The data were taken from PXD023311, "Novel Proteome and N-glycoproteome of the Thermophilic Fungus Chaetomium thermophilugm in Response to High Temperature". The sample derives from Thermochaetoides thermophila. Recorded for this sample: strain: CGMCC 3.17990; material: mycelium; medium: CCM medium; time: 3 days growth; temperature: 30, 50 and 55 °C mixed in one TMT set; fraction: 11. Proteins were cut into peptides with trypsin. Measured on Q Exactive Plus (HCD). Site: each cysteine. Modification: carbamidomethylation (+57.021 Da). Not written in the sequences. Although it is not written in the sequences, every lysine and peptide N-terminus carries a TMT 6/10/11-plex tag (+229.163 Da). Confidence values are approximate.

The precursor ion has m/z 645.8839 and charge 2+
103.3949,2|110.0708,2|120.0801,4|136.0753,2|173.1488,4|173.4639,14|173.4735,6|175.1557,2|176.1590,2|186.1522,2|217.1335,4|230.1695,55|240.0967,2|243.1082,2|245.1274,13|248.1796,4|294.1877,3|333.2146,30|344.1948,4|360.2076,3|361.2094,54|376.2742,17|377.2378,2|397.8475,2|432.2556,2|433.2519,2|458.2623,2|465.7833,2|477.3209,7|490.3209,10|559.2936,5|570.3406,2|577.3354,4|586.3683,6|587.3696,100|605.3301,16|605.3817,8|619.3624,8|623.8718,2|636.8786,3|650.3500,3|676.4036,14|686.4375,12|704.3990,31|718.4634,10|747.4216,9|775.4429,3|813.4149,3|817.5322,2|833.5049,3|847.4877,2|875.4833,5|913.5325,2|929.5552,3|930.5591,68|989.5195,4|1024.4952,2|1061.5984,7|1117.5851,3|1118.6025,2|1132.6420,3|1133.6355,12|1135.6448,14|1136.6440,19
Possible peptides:
1) MPFVPNK (almost certain, 99%)
Modifications: only the fixed ones
Formula: C55[13C]8H101N11[15N]2O13S
Calculated monoisotopic mass: 1289.7572 Da
Backbone bonds with an ion: 6 of 6
From protein: Aminomethyltransferase (CTHT_0009890, G0S0G0)
Residues: 468-474
Taxon: Chaetomium thermophilum
Order not shown by the fragments: none
Marked peaks: 120.0801 (imm F); 217.1335 (internal-PF-CO); 230.1695 (tag ion); 245.1274 (internal-PF); 333.2146 (a1); 344.1948 (internal-PFV); 361.2094 (b1); 376.2742 (y1); 458.2623 (b2); 465.7833 (y6++); 490.3209 (y2); 570.3406 (y3-NH3); 577.3354 (a3); 587.3696 (y3); 605.3301 (b3); 636.8786 (p-H2O++); 676.4036 (a4); 686.4375 (y4); 704.3990 (b4); 833.5049 (y5); 913.5325 (y6-NH3); 930.5591 (y6)